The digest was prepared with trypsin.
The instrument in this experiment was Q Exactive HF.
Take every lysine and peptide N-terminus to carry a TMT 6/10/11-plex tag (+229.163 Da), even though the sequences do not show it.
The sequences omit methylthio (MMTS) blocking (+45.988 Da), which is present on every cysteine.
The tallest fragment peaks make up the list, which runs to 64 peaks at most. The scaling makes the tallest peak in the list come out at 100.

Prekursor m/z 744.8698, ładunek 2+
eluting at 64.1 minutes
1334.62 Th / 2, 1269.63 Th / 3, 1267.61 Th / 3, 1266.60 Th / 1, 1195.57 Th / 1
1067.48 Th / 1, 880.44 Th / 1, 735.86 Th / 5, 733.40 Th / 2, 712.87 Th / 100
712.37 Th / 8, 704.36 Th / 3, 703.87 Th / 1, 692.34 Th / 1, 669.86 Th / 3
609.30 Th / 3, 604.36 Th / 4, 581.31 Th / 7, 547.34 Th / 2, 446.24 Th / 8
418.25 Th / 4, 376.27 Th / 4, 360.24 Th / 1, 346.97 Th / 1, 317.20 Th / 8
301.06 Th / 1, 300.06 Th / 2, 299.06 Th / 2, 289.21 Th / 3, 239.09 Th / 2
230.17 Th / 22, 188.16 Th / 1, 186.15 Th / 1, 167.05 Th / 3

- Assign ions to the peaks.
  {"376.27": "y1", "547.34": "y3", "604.36": "y4", "733.40": "y5", "880.44": "y6", "317.20": "b1", "446.24": "b2", "609.30": "b3", "692.34": "b4-CH4SO", "289.21": "a1", "418.25": "a2", "581.31": "a3", "712.87": "precursor-CH4SO++", "735.86": "precursor-H2O++", "230.17": "intact tag"}

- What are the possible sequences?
  SEYM[Oxidation]EGGNK - 99%

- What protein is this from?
  Aminopeptidase N (Anpep, P15684, Rattus norvegicus), residues 196 to 204 (shared; other genes: 1).

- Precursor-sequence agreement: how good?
  Computed m/z 744.8739, giving -5.5 ppm error.

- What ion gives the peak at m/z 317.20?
  The peak at m/z 317.20 belongs to b1, i.e. the first residue (S), charge 1+.

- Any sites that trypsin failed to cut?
  Zero missed sites.